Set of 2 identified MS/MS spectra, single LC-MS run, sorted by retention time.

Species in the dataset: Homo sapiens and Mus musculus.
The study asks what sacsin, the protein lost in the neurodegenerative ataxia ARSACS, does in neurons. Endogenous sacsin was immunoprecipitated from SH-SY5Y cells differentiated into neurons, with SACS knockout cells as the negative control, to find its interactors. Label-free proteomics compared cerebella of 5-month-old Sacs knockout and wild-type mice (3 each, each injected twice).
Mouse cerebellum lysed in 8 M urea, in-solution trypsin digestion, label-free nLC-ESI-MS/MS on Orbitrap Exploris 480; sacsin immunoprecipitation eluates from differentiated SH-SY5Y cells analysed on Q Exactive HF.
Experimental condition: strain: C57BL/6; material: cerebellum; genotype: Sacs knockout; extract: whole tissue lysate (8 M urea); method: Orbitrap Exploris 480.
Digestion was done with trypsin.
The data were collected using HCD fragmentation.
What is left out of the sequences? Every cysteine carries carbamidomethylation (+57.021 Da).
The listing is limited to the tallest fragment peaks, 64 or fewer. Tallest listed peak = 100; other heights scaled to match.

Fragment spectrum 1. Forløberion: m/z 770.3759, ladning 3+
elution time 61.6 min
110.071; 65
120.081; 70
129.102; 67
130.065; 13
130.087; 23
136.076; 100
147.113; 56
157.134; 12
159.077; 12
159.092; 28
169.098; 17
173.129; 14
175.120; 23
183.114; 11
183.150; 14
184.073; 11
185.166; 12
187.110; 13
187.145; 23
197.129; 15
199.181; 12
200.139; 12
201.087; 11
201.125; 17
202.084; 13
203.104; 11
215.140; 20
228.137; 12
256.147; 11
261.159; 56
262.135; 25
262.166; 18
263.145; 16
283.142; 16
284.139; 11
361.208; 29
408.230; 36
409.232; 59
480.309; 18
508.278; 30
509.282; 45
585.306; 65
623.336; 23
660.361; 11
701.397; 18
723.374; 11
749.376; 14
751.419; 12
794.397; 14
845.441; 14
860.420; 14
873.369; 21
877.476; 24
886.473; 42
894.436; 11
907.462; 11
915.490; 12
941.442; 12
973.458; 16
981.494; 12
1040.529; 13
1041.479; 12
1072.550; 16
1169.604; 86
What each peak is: y1 +R at 175.120, y6 at 701.397, y8 +GQ at 886.473, y9 +W at 1072.550, y10 +P at 1169.604, y10++ at 585.306, Imm-W at 159.092
Suggested sequence: GNAGDCLANPAVPWGQGIDIQR
Estimated confidence: 90%
Theoretical neutral mass: 2308.1019 Da
Bonds covered: 5 of 21
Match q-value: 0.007

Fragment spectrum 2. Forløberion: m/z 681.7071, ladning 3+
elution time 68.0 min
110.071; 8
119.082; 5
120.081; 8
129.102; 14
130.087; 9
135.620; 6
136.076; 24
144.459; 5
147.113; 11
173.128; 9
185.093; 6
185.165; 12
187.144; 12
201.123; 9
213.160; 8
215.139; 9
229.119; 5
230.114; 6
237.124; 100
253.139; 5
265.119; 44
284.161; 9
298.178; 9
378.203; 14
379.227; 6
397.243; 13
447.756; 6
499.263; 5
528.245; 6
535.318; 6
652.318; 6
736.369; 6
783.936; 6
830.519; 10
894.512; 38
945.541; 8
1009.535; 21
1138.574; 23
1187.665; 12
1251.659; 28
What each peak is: y1 +K at 147.113, y4 +M[+15.9949]LK at 535.318, y7 +PYV at 894.512, y7++ at 447.756, y8 +D at 1009.535, y9 +E at 1138.574, y10 +L at 1251.659, y13++ +TTI at 783.936, b2 +TY at 265.119, b3 +I at 378.203, y1-H2O at 129.102, y1-NH3 at 130.087, y8-CH4SO at 945.541, y10-CH4SO at 1187.665, a2 at 237.124, VT-CO internal at 173.128, IV-CO internal at 185.165, TI-CO internal at 187.144, VT internal at 201.123, IV internal at 213.160, TI internal at 215.139, Imm-Y at 136.076
Suggested sequence: TYIVTTILEDPYVM[+15.9949]LKK
Estimated confidence: 99%
Theoretical neutral mass: 2042.1010 Da
Bonds covered: 9 of 16
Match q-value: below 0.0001